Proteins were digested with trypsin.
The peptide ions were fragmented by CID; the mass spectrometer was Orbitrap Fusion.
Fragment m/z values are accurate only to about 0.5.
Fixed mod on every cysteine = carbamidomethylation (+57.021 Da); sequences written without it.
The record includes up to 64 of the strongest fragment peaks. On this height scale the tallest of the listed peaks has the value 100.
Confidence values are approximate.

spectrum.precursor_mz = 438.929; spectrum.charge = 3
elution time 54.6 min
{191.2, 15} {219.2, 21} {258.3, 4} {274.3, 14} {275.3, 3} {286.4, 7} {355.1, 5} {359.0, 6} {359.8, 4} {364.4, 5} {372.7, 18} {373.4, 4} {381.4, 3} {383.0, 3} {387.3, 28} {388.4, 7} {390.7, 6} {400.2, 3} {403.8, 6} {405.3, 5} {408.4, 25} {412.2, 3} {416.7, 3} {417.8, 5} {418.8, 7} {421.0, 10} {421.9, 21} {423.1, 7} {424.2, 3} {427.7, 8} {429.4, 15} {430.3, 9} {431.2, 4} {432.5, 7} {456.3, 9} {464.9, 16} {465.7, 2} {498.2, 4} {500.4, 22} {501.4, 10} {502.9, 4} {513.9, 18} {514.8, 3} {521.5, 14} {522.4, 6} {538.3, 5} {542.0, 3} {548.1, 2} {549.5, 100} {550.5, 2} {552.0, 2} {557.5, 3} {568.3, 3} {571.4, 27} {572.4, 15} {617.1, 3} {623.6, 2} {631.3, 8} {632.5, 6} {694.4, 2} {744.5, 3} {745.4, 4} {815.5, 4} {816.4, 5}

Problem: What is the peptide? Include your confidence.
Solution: KDQQMLALLVR - very high

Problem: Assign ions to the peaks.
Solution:
  274.3 y2
  387.3 y3
  500.4 y4
  571.4 y5
  286.4 y5++
  631.3 b5
  744.5 b6
  372.7 b6++
  464.9 b8++
  521.5 b9++
  408.4 b7++ or y7++
  388.4 y3 M+1
  501.4 y4 M+1